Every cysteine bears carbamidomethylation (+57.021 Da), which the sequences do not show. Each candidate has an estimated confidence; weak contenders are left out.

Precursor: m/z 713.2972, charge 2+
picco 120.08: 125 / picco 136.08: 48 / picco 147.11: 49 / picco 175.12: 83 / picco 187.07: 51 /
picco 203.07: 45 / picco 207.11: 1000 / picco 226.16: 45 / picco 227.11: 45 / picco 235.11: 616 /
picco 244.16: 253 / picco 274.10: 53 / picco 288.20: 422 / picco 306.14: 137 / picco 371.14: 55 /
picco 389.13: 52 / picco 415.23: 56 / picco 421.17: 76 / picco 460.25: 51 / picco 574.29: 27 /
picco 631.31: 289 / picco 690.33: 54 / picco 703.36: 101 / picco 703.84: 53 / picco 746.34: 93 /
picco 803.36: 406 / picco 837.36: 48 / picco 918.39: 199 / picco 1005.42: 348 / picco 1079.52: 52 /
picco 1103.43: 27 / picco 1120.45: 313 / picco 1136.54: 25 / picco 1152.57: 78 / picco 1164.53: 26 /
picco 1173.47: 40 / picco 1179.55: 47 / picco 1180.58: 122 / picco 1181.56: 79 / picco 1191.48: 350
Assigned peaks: 175.12 y1; 288.20 y2; 460.25 y4; 574.29 y5; 631.31 y6; 746.34 y7; 803.36 y8; 918.39 y9; 1005.42 y10; 1120.45 y11; 1191.48 y12; 235.11 b2; 306.14 b3; 421.17 b4; 1103.43 y11-NH3; 1173.47 y12-H2O; 207.11 a2; 187.07 internal AD; 203.07 internal DS; 274.10 internal ADS; 389.13 internal ADSD; 120.08 imm(F)
Possible sequences:
* SFADSDGDGNGDLR (99%)
Formula: C56H84N18O26
Calculated mass: 1424.5804 Da
Precursor mass error: -0.4 ppm
Explained intensity: 80%
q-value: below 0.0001
Organism: Nezara viridula

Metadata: Sample: Nezara viridula. Conditions of this sample: material: salivary glands; sex and stage: mature female; extract: soluble protein extract, trypsin digest. enzyme=trypsin. The mass spectrometer used for acquisition was Q Exactive Plus.